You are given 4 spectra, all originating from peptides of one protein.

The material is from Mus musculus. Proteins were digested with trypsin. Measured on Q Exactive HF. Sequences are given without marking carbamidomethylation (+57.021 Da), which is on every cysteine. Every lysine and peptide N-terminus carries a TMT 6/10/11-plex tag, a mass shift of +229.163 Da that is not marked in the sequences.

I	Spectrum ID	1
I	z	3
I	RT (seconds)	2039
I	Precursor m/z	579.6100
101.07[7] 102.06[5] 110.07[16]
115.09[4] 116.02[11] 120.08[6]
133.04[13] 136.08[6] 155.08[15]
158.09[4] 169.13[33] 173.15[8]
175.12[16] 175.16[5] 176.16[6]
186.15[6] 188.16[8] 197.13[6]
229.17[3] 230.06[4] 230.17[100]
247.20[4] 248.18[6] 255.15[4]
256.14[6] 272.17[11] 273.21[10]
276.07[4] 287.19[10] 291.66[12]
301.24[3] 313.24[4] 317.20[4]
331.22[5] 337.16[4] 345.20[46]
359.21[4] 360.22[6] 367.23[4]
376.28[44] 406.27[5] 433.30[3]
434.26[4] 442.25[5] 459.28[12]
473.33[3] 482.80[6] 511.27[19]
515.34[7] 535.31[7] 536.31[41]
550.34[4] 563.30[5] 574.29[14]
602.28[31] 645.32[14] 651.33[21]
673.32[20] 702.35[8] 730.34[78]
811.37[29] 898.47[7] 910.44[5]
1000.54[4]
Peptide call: DPCAGPVCDCK
Certainty: 0.99
Runners-up: -
Marked peaks:
230.17  whole tag
730.34  b5
345.20  b1
376.28  y1
536.31  y2
169.13  int. PV-CO
602.28  b3
811.37  y4
651.33  y3
673.32  b4
155.08  int. GP
574.29  a3
645.32  a4
133.04  immonium C(cam)
702.35  a5
197.13  int. PV
910.44  y5
442.25  b2
317.20  a1
276.07  int. CD

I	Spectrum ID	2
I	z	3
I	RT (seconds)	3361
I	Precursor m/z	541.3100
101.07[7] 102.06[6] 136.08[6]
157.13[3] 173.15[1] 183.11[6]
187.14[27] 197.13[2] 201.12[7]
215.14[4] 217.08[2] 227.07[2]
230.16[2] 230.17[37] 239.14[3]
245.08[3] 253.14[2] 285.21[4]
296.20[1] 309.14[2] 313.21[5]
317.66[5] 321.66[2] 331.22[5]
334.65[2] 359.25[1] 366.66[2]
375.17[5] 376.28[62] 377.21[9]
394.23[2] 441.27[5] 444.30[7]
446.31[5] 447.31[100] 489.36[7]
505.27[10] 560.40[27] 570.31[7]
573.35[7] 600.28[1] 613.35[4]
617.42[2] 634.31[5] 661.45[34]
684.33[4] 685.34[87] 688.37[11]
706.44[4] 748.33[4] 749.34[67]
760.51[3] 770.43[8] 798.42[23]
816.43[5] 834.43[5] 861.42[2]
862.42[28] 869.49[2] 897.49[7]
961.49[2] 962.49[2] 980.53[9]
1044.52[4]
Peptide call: M(ox)QEDLVTLAK
Certainty: 0.90
Runners-up: -
Marked peaks:
447.31  y2
685.34  b4-CH4SO
749.34  b4
376.28  y1
230.17  whole tag
661.45  y4
862.42  b5
187.14  int. TL-CO
560.40  y3
798.42  b5-CH4SO
505.27  b2
377.21  b1
101.07  immonium Q
570.31  b3-CH4SO
897.49  b6-CH4SO
201.12  int. VT
183.11  int. VT-H2O
102.06  immonium E
634.31  b3
834.43  a5
441.27  b2-CH4SO
1044.52  b7-H2O
215.14  int. TL
245.08  int. ED
760.51  y5
227.07  int. ED-H2O
197.13  int. TL-H2O
962.49  b6 isotope
217.08  int. ED-CO
961.49  b6
359.25  y1-NH3

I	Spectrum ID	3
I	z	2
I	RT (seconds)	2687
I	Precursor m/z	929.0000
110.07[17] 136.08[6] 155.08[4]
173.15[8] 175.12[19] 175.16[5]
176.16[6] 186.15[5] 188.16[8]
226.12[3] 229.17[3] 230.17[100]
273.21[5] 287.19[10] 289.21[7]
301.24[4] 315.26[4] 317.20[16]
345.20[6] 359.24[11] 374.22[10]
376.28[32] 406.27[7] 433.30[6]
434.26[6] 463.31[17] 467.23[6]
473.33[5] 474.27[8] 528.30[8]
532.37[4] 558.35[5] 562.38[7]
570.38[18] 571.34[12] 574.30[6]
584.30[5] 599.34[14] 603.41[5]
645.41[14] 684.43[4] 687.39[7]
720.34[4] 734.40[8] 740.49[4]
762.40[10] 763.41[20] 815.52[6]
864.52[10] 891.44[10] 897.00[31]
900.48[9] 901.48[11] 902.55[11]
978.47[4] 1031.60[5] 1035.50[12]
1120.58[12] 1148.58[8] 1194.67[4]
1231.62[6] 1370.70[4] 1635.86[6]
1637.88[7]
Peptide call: SGPGAYESGIM(ox)VSK
Certainty: 0.99
Runners-up: -
Marked peaks:
230.17  whole tag
376.28  y1
897.00  precursor-CH4SO++
463.31  y2
317.20  b1
645.41  y4-CH4SO
599.34  b5
1035.50  b9
1120.58  a10
571.34  a5
902.55  y7-CH4SO
891.44  b7
762.40  b6
374.22  b2
734.40  a6
1148.58  b10
528.30  b4
562.38  y3
289.21  a1
815.52  y6-CH4SO
136.08  immonium Y
1231.62  b11-CH4SO
1031.60  y8-CH4SO
978.47  b8
226.12  int. PGA

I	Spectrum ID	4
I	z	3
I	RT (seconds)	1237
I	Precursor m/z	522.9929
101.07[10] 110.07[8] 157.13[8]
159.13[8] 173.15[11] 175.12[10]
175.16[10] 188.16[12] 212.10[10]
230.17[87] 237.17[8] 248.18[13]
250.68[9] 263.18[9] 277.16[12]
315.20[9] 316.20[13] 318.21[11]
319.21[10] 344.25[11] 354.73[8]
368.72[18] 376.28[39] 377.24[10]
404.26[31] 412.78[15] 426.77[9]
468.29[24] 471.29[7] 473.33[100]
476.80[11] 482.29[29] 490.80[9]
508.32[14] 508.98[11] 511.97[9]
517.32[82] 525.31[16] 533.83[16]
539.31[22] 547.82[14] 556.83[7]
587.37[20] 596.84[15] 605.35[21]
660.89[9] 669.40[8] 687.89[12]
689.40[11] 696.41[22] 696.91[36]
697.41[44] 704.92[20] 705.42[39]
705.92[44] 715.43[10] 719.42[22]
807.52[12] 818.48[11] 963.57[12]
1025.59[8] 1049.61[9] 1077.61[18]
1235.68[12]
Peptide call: RRPNVQNPK
Certainty: 0.99
Runners-up: -
Marked peaks:
473.33  y2
230.17  whole tag
517.32  precursor-NH3+++
376.28  y1
482.29  b6-NH3++
539.31  b7-NH3++
587.37  y3
368.72  b4-NH3++
1077.61  b7-NH3
547.82  b7++
963.57  b6-NH3
101.07  immonium Q
377.24  b4++
715.43  y4
263.18  b2-NH3++
426.77  b5++
490.80  b6++
1025.59  y7
237.17  y2++

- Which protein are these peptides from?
  Voltage-dependent calcium channel subunit alpha-2/delta-1 (Cacna2d1, O08532).

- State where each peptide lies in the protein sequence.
  MQEDLVTLAK (40-49), RRPNVQNPK (544-552), SGPGAYESGIMVSK (783-796), DPCAGPVCDCK (832-842).

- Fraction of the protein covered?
  Sequence coverage: 44/1103 residues, 4%.